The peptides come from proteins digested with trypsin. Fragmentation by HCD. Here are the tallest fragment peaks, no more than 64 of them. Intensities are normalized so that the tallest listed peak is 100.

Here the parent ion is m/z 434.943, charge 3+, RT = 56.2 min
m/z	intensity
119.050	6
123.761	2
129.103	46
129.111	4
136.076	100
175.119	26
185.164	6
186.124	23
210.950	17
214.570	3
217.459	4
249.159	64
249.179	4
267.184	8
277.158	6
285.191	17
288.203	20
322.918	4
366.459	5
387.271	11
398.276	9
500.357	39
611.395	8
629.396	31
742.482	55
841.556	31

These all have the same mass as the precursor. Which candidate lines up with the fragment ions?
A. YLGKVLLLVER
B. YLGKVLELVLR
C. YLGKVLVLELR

Answer: B

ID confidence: very high
Peak identities:
136.08	imm. Y
175.12	y1
186.12	int(GK)
249.16	a2
277.16	b2
285.19	int(GKV)
288.20	y2
387.27	y3
398.28	int(LGKV)
500.36	y4
611.40	y5-H2O
629.40	y5
742.48	y6
841.56	y7